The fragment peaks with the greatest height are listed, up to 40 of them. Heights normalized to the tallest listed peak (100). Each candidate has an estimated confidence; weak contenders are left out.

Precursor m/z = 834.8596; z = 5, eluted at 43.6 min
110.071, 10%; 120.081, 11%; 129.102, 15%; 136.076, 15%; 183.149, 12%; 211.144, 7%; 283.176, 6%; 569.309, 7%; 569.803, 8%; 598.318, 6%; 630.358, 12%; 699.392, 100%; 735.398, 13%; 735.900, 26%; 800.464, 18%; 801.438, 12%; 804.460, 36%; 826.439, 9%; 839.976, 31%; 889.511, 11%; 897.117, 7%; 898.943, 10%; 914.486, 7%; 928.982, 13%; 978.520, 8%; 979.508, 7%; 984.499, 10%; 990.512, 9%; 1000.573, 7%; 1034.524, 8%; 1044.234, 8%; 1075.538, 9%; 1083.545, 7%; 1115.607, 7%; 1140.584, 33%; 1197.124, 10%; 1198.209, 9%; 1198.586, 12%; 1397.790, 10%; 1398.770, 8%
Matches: {"VNTFDQYAKDIALATKAESVNIVAPIPGKDTVGIEIVNR": "90%"}
Calculated monoisotopic mass: 4169.2372 Da; Intensity explained: 62%; Cleavages seen: 11 of 38; Species: Akkermansia muciniphila
Peak annotations: 630.358 y5 | 800.464 y7 | 1000.573 y9 | 1115.607 y10 | 1397.790 y13 | 699.392 y13 2+ | 804.460 y15 2+ | 839.976 y16 2+ | 889.511 y17 2+ | 990.512 b18 2+ | 1083.545 b20 2+ | 1140.584 b21 2+ | 1197.124 b22 2+ | 183.149 internal-PI-CO | 211.144 internal-PI | 283.176 internal-PGK | 598.318 internal-PGKDTV | 120.081 imm F | 136.076 imm Y

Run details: Sample from Akkermansia muciniphila ATCC BAA-835. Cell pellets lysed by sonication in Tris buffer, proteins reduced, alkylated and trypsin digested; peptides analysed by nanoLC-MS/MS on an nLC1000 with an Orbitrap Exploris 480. Conditions of this sample: strain: MucT (ATCC BAA-835); material: cells; medium: basal medium; treatment: vehicle control; time: 12 h. The proteins underwent trypsin digestion. Spectra from Orbitrap Exploris 480, fragmentation method HCD.